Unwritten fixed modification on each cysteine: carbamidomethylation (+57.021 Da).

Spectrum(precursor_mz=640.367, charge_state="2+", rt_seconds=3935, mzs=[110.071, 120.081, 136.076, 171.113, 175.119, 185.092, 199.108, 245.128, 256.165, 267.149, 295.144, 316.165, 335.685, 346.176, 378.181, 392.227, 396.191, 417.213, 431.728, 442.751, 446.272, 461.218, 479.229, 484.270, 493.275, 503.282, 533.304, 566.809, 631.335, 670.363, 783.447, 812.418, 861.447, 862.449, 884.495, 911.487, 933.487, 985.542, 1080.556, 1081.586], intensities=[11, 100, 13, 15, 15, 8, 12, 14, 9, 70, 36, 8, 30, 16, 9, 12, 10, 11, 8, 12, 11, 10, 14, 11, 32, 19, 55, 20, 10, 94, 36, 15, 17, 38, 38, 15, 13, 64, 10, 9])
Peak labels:
175.119 → y1
812.418 → y8
911.487 → y9
1081.586 → y11
256.165 → b3
110.071 → imm H
Assignment: VVGIVGMGAIAHR (confidence 0.90)
Mods: none; Molecular formula: C56H98N18O14S; Monoisotopic mass: 1278.7231 Da; Share of listed intensity explained: 8%; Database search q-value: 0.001; Stretches of unproven order: G6-H12
Probably mixed in: TPFAPNFPASTK/2 at m/z 639.33, with b2 199.108, b3 346.176, b4 417.213, y5 503.282, y8 861.447

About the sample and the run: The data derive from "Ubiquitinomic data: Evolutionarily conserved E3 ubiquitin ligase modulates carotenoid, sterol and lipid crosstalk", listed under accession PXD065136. Sample origin: Phaffia rhodozyma. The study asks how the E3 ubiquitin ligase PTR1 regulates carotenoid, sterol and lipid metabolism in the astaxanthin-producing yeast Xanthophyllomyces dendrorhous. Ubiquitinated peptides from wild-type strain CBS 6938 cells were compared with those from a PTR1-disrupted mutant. The sample: strain: CBS 6938; genotype: wild type; material: cells; time: 12 h culture; extract: K-ε-GG ubiquitin remnant peptide enrichment. The digesting enzyme was trypsin. Spectra were acquired by HCD fragmentation; the instrument was Q Exactive HF-X.